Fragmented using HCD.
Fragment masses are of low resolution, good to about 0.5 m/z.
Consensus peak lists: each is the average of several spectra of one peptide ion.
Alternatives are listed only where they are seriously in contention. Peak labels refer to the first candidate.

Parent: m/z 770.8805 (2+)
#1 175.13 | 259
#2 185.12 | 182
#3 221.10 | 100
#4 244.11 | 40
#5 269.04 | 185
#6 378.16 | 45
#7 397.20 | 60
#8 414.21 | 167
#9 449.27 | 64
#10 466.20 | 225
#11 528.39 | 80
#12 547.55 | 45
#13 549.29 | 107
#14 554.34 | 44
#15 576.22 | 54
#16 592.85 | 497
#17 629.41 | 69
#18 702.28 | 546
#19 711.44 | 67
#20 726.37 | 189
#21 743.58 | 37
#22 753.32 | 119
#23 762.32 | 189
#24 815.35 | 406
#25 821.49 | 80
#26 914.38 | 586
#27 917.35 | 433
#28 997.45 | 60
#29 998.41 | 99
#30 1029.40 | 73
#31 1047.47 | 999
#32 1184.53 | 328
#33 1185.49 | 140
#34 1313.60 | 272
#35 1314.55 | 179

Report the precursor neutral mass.
A neutral mass of 1539.746 Da follows from (m/z − 1.00728) × 2.

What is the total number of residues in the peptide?
It contains 14 residues.

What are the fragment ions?
1047.47 = y10, 702.28 = y7, 592.85 = y11(2+), 815.35 = y8, 1184.53 = y11, 1313.60 = y12, 175.13 = y1, 466.20 = a4, 726.37 = b6, 1314.55 = y12 M+1, 414.21 = y4, 1185.49 = y11 M+1, 821.49 = b7-H2O, 528.39 = y5, 1029.40 = y10-H2O, 397.20 = y4-NH3

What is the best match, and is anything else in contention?
  VQEHMTLSSNPAAR | secure

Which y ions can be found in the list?
y1, y4, y5, y7, y8, y10, y11 and y12.

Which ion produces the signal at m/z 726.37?
The peak at m/z 726.37 is assigned to b6, which represents the first 6 residues (VQEHMT), charge 1+.

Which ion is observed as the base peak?
m/z 1047.47 = y10; the last 10 residues (MTLSSNPAAR), charge 1+.

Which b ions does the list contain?
b6.